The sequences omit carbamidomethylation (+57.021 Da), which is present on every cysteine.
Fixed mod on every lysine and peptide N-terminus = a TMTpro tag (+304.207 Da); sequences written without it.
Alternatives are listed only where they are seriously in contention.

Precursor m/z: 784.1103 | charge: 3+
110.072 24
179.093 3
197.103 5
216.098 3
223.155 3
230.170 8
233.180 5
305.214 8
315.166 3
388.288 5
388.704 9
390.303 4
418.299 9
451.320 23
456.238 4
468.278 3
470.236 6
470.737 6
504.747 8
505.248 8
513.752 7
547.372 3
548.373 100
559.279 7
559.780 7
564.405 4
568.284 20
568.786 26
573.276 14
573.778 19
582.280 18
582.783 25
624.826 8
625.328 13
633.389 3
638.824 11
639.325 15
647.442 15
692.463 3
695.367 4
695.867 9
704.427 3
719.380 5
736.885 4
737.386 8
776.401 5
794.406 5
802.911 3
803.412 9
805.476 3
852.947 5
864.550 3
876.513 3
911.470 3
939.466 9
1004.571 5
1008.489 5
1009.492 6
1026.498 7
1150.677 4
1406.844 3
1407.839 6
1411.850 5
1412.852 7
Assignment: YGGHGYSHILTNVVPK
ID confidence: 99%
Close rivals: -
PTMs: only the fixed ones | Formula: C96[13C]14H170N24[15N]4O28 | Backbone bonds with an ion: 12 of 15 | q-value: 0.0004 | Protein match: N-acetyltaurine hydrolase (PTER, Q96BW5) | Stretches of unproven order: G2-H4, T11-N12
Ions assigned: 548.373 y(2) | 582.783 b(8)²⁺ iso1 | 110.072 H immonium | 451.320 y(1) | 573.778 b(8)-H2O²⁺ iso1 | 582.280 b(8)²⁺ | 647.442 y(3) | 639.325 b(9)²⁺ iso1 | 573.276 b(8)-H2O²⁺ | 638.824 b(9)²⁺ | 388.704 b(5)²⁺ | 939.466 b(6) | 505.248 b(7)-H2O²⁺ iso1 | 305.214 cleaved tag | 504.747 b(7)-H2O²⁺ | 1026.498 b(7) | 1412.852 y(10) iso1 | 513.752 b(7)²⁺ | 470.737 b(6)²⁺ iso1 | 1009.492 b(7)-H2O iso1 | 470.236 b(6)²⁺ | 1008.489 b(7)-H2O | 719.380 b(4) | 1411.850 y(10) | 776.401 b(5) | 736.885 b(11)-H2O²⁺ | 695.367 b(10)²⁺ | 802.911 b(12)²⁺ | 911.470 a(6) | 468.278 b(1) | 315.166 internal-TNV | 216.098 internal-TN
Probable co-eluting peptide: ISQATAQIK/2 at m/z 784.49, with 564.405 y(2) | 633.389 b(3) | 692.463 y(3) | 704.427 b(4) | 805.476 b(5) | 864.550 y(5) | 876.513 b(6) | 1004.571 b(7) | 1150.677 y(8)

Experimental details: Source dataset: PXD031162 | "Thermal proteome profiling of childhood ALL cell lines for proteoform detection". Sample species: Homo sapiens. Sample details: material: cells; health: childhood B cell precursor acute lymphoblastic leukemia; extract: soluble protein after heat treatment; fraction: 56. Protease for the digest: trypsin. MS/MS on Q Exactive HF, fragmentation by HCD.